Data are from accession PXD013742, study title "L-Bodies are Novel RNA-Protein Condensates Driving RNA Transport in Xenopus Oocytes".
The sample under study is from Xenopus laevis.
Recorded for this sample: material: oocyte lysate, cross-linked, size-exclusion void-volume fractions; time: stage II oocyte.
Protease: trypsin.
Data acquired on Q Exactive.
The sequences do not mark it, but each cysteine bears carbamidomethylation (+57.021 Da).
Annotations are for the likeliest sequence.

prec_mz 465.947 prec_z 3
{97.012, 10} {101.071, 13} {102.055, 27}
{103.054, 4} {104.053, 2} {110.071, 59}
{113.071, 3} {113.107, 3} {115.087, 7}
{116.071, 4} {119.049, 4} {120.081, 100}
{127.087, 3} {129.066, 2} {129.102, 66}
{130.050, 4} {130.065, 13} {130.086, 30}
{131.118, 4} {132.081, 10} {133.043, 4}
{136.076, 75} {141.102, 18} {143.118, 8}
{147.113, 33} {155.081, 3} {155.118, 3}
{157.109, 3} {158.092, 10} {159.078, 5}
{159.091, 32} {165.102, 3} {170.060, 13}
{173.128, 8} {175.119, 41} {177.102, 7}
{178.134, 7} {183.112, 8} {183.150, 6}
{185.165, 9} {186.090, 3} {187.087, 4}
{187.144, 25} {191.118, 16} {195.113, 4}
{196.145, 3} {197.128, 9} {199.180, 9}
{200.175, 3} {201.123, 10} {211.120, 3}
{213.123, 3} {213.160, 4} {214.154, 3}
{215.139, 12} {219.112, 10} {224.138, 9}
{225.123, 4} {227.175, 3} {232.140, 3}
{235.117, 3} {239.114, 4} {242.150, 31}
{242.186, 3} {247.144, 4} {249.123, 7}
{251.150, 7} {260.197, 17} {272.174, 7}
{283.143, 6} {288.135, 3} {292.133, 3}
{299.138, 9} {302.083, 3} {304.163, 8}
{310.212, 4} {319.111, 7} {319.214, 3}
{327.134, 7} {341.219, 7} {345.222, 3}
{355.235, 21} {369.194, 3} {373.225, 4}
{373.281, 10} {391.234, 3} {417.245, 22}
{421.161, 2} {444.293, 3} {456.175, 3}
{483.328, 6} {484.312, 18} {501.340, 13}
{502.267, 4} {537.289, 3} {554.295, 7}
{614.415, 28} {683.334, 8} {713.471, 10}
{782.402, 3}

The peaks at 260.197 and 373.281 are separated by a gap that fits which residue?
The spacing comes out at 113.084. That corresponds to leucine or isoleucine (L/I), residue mass 113.084.

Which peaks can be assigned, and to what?
147.11  y1 +K
260.20  y2 +I
373.28  y3 +L
187.14  y3²⁺
501.34  y4 +Q
391.23  b3 +KVY
554.30  b4 +Y
683.33  b5 +E
782.40  b6 +V
129.10  y1-H2O
130.09  y1-NH3
242.19  y2-H2O
483.33  y4-H2O
484.31  y4-NH3
373.23  b3-H2O
200.18  a2
341.22  int VIQ
355.24  int IQL
456.18  int YYE
101.07  imm. Q
102.06  imm. E
136.08  imm. Y

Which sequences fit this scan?
#1 KVYYEVIQLIK [0.99]